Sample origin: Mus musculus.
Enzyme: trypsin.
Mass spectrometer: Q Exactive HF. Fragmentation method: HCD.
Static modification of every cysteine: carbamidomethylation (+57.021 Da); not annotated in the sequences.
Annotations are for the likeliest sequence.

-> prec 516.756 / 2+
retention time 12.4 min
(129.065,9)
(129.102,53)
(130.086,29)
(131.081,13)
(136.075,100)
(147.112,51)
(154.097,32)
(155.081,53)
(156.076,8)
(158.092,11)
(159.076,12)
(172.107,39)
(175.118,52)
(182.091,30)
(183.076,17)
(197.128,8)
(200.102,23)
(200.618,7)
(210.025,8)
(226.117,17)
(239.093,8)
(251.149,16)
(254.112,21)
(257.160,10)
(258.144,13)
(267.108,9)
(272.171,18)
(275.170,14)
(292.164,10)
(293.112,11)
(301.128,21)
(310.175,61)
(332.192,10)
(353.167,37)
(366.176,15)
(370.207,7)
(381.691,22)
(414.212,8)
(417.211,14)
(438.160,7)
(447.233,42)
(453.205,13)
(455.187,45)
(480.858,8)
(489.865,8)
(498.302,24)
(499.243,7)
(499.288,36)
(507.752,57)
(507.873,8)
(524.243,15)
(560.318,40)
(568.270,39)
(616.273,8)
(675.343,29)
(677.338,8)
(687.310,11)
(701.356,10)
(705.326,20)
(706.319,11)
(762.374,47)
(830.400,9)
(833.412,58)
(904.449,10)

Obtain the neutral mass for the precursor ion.
It comes to 1031.497 Da, via (m/z − 1.00728) × 2.

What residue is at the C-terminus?
Residue: lysine (K).

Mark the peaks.
y1-H2O+	129.10
y1-NH3+	130.09
internal AS-CO	131.08
Imm-Y	136.08
y1+	147.11
internal AS	159.08
a2+	172.11
b2-H2O+	182.09
b2-NH3+	183.08
b2+	200.10
internal IH	251.15
b3-NH3+	254.11
y2-H2O+	292.16
internal HY	301.13
y2+	310.18
b7-H2O++	353.17
internal DIH	366.18
y6++	381.69
internal IHY	414.21
y7++	417.21
y3+	447.23
internal SDIH	453.21
b5-H2O+	455.19
precursor-H2O++	507.75
y4+	560.32
b6-H2O+	568.27
y5+	675.34
b7-H2O+	705.33
b7-NH3+	706.32
y6+	762.37
y7+	833.41
y8+	904.45

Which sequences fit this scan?
QAASDIHYK, 99%

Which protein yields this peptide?
Nebulin (Neb, A0A571BF58), residues 1076 to 1084.

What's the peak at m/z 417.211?
Ion: y7++. m/z: 417.211. Corresponds to the last 7 residues (ASDIHYK), charge 2+.

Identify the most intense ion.
Identity of m/z 136.075: Imm-Y - the immonium ion of tyrosine.